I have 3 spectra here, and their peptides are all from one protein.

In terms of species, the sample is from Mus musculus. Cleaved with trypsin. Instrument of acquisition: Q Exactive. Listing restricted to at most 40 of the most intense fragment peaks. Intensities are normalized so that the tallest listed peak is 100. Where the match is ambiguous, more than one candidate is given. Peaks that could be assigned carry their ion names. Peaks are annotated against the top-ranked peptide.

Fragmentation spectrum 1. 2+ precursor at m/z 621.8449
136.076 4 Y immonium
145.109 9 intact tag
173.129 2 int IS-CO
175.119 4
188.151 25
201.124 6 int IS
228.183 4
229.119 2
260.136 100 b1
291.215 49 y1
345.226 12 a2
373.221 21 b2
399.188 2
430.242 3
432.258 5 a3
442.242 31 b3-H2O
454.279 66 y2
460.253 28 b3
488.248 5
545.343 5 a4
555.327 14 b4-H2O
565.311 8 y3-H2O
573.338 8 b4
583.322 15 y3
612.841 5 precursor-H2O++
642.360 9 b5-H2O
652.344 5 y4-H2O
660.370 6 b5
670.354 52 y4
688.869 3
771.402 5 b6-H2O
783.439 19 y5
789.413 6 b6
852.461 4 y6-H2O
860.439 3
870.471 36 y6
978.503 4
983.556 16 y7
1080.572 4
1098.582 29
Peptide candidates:
#1 (itraq4)-DISLSEYK(itraq4) [0.99]

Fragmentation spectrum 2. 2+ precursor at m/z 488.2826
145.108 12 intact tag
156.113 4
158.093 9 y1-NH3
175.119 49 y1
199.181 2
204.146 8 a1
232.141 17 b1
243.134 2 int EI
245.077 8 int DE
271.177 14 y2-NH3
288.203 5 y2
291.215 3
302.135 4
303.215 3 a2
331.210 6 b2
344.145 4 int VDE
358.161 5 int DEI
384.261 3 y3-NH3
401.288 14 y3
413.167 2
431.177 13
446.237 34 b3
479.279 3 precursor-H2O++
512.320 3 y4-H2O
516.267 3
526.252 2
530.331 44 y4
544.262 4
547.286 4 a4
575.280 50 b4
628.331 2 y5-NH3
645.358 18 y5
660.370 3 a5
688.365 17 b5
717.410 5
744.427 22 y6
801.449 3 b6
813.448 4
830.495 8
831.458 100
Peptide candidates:
#1 (itraq4)-SVDEIIR [0.99]

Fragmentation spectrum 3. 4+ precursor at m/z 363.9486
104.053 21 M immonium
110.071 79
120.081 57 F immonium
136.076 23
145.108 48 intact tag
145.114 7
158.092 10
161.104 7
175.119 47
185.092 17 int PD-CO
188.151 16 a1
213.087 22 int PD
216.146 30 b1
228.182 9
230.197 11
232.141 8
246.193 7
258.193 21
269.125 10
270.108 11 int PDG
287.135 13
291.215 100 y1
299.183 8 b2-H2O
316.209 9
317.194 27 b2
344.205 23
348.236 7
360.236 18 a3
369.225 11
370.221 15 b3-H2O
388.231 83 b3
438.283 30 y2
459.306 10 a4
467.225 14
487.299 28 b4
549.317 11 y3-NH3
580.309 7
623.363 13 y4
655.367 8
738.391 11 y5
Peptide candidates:
#1 (itraq4)-ATAVMPDGQFK(itraq4) [0.99]

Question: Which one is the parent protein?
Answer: Peroxiredoxin-1 (Prdx1, P35700).

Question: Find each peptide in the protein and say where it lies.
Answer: ATAVMPDGQFK (17-27), DISLSEYK (28-35), SVDEIIR (152-158).

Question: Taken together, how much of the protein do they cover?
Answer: 13% coverage, from 26 of 199 residues.